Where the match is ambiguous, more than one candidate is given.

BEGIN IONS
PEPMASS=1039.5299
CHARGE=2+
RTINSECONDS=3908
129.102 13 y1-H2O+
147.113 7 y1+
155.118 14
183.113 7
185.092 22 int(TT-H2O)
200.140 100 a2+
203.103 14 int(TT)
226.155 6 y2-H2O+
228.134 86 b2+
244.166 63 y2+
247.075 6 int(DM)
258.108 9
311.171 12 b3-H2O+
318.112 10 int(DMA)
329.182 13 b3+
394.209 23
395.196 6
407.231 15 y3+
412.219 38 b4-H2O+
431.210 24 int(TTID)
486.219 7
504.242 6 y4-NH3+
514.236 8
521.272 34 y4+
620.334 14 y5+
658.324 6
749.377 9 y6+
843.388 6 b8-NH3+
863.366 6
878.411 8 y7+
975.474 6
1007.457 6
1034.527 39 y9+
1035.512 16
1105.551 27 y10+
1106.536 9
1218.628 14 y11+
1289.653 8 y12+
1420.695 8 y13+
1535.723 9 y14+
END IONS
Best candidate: NITTIDMALAGVEEVNYPK
Match confidence: 99%
Mass error: +2.4 ppm
Explained intensity: 83%
Bonds covered: 15 of 18
Source protein: Pyruvate ferredoxin/flavodoxin oxidoreductase (TPE_0803, S6A867)
Residues the ladder does not order: N1-I2, T4-I5, G11-V12

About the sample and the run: Recorded for this sample: organism: Treponema pedis; material: cell pellet. Digestion enzyme: trypsin. The mass spectrometer was Q Exactive.